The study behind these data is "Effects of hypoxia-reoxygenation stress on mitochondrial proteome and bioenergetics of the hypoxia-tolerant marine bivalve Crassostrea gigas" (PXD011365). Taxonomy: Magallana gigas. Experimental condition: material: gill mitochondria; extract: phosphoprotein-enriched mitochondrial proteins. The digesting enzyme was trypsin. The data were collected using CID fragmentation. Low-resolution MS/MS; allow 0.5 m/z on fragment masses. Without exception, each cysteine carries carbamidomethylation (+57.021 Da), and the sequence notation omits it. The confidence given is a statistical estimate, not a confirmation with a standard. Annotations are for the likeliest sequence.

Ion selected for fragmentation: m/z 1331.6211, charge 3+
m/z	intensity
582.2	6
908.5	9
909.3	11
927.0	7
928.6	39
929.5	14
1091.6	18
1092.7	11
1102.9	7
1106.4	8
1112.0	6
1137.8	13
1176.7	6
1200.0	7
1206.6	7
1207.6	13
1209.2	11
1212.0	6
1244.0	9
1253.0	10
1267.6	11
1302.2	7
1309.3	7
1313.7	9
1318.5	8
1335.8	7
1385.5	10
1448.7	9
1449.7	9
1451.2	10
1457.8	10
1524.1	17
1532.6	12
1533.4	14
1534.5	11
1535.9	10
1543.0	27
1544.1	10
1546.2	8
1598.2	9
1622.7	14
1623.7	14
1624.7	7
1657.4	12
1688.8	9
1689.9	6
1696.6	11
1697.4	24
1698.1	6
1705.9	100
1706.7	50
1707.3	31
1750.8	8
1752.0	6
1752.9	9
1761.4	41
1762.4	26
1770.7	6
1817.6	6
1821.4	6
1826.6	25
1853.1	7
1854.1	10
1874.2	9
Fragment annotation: {"y31++": 1705.9, "y9": 928.6, "y28++": 1543.0, "y33++": 1826.6, "y10": 1091.6, "b28-NH3++ or b28-H2O++": 1524.1, "y9 M+1": 929.5, "y15 M+1": 1623.7, "y15": 1622.7, "y31+++": 1137.8, "y30++": 1657.4, "b28++": 1532.6, "y10 M+1": 1092.7, "y14": 1535.9, "y17 M+1": 1854.1, "b27++": 1451.2, "b9": 908.5, "b35++ or y34-H2O++": 1874.2, "y13": 1448.7, "y13 M+1": 1449.7, "y17": 1853.1, "y20++": 1102.9, "y17++": 927.0, "y11": 1206.6, "b22-H2O++": 1176.7, "b6": 582.2, "b17-H2O": 1770.7, "b21-H2O++": 1112.0}
Ranking:
  LGGIIQPNDGNCHLSPDGMYTESSNQDYPSISQVAVK via the M+1 peak - 70%
  LGGIIQPNDGNCHLSPDGMYTESSNQDYPSISQ[Deamidated]VAVK - 5%
  LGGIIQPNDGNCHLSPDGMYTESSNQ[Deamidated]DYPSISQVAVK - 5%